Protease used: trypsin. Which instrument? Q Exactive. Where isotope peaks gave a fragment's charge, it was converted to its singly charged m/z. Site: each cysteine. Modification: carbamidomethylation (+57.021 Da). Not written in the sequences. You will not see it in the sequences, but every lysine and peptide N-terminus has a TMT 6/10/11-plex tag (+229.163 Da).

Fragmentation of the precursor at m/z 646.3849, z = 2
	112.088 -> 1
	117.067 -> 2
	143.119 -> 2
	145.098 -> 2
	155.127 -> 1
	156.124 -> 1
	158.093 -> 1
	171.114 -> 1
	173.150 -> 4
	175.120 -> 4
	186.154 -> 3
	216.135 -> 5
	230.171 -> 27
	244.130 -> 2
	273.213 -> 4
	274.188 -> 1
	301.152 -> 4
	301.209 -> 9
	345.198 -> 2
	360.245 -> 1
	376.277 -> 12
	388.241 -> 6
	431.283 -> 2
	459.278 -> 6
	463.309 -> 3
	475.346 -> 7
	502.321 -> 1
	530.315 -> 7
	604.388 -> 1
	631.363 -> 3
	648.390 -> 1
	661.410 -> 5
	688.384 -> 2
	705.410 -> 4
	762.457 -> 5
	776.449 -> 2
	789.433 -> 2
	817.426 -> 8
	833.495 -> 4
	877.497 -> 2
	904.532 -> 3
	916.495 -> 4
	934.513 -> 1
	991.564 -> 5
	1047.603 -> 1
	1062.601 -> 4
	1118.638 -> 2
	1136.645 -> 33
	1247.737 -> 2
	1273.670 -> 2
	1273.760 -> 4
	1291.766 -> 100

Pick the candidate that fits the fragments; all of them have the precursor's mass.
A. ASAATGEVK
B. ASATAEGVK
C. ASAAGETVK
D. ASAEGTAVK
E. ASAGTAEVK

A, ASAATGEVK. Matching b and y ions: 16 for A, 12 for B, 12 for C, 10 for D and 12 for E.

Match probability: 99%
Matched peaks:
y1	376.277
y2	475.346
y3	604.388
y4	661.410
y5	762.457
y6	833.495
y7	904.532
y8	991.564
b1	301.209
b2	388.241
b3	459.278
b4	530.315
b5	631.363
b6	688.384
b7	817.426
b8	916.495
a1	273.213
a2	360.245
a3	431.283
a4	502.321
a7	789.433
parent	1291.766
internal-AAT	244.130
internal-AATG	301.152
intact tag	230.171